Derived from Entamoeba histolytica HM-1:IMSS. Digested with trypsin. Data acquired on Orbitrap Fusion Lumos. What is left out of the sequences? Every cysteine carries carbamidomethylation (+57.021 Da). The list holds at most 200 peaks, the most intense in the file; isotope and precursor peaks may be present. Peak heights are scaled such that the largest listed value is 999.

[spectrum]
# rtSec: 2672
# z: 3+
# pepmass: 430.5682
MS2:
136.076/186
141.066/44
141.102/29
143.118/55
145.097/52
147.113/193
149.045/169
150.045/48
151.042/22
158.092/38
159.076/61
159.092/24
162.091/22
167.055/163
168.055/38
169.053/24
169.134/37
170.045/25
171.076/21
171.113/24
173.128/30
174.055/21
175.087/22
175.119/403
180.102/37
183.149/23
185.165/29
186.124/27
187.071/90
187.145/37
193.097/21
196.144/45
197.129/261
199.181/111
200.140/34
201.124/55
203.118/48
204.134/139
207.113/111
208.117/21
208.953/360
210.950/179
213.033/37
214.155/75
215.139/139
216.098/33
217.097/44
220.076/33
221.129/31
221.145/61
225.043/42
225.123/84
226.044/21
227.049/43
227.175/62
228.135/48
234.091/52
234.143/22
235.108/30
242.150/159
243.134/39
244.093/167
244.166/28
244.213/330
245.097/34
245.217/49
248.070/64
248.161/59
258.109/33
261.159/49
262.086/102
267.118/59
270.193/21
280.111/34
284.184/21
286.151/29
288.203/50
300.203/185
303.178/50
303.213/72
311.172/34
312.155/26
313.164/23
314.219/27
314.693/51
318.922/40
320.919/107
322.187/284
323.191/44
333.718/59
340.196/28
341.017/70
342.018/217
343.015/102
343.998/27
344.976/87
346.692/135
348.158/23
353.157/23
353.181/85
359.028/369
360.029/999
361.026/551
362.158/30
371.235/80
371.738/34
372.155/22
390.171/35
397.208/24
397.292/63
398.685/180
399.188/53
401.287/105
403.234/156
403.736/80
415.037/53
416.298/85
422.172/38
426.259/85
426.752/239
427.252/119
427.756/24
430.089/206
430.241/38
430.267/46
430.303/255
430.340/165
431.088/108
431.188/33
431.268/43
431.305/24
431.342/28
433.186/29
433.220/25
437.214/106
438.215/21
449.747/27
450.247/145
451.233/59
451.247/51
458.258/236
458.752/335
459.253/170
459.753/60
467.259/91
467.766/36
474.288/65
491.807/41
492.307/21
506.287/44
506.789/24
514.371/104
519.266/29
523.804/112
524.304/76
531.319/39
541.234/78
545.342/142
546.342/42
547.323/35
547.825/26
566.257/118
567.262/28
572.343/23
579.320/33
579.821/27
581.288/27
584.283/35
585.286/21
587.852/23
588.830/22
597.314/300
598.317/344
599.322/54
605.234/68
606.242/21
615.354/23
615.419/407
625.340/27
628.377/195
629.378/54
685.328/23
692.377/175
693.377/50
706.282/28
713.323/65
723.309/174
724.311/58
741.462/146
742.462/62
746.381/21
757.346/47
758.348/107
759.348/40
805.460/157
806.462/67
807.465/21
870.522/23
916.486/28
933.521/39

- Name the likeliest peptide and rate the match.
  GGELQIM[Oxidation]ELKR (99%)

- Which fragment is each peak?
  m/z 158.092: y(1)-NH3
m/z 175.119: y(1)
m/z 200.140: y(3)-NH3++
m/z 216.098: a(3)
m/z 244.093: b(3)
m/z 245.097: b(3) iso1
m/z 303.213: y(2)
m/z 314.693: y(5)-CH4SO++
m/z 346.692: y(5)++
m/z 371.235: y(6)-CH4SO++
m/z 371.738: y(6)-CH4SO++ iso1
m/z 390.171: internal IM[Oxidation]E
m/z 403.234: y(6)++
m/z 403.736: y(6)++ iso1
m/z 416.298: y(3)
m/z 458.258: y(7)-H2O++
m/z 458.752: y(7)-NH3++
m/z 459.253: y(7)-NH3++ iso1
m/z 459.753: y(7)-NH3++ iso2
m/z 467.259: y(7)++
m/z 491.807: y(8)-CH4SO++
m/z 492.307: y(8)-CH4SO++ iso1
m/z 523.804: y(8)++
m/z 524.304: y(8)++ iso1
m/z 545.342: y(4)
m/z 546.342: y(4) iso1
m/z 579.320: y(9)-H2O++
m/z 579.821: y(9)-H2O++ iso1
m/z 581.288: b(6)-NH3
m/z 598.317: b(6)
m/z 599.322: b(6) iso1
m/z 628.377: y(5)-CH4SO
m/z 629.378: y(5)-CH4SO iso1
m/z 692.377: y(5)
m/z 693.377: y(5) iso1
m/z 741.462: y(6)-CH4SO
m/z 742.462: y(6)-CH4SO iso1
m/z 805.460: y(6)
m/z 806.462: y(6) iso1
m/z 807.465: y(6) iso2
m/z 916.486: y(7)-NH3
m/z 933.521: y(7)